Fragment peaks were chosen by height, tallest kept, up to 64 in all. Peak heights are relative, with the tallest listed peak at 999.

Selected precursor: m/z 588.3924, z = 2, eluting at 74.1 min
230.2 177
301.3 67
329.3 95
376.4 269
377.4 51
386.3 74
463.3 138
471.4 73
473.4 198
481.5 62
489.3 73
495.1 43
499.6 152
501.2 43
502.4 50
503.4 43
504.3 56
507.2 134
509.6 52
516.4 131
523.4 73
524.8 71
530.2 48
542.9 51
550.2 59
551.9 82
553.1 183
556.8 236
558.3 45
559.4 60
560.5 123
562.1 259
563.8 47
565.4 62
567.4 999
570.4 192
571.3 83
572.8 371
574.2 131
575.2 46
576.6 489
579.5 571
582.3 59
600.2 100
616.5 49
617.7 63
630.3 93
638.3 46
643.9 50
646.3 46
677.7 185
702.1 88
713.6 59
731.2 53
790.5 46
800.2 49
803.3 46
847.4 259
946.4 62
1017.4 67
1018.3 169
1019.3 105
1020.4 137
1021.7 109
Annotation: 579.5: parent-18^2 | 576.6: y3 | 376.4: y1 | 847.4: y6 | 677.7: y4 | 499.6: b3 | 463.3: y2 | 600.2: b4 | 329.3: b1 | 386.3: b2 | 471.4: a3 | 301.3: a1 | 481.5: b3-18 | 559.4: y3-17 | 713.6: b5 | 377.4: y1 13C | 790.5: y5
Call: (+229.16)-VGLTLSK(+229.16)
Probability: 99%
Modifications: a TMT 6/10/11-plex tag on the N-terminus and a TMT 6/10/11-plex tag on K7
Monoisotopic mass: 1174.7691 Da
Error: +1.0 ppm
Bond coverage: 6 of 6
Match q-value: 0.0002

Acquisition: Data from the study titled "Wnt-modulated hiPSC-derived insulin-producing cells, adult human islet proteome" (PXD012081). The sample was obtained from Homo sapiens. The sample: run type: fraction series; material: hiPSC-derived pancreatic endocrine cells and adult pancreatic islets (mixed in TMT pool); extract: basic pH reversed-phase peptide fraction. Digestion of the proteins employed trypsin. Instrument: Orbitrap Fusion (fragmentation by CID). Expect fragment mass errors of up to 0.5 m/z.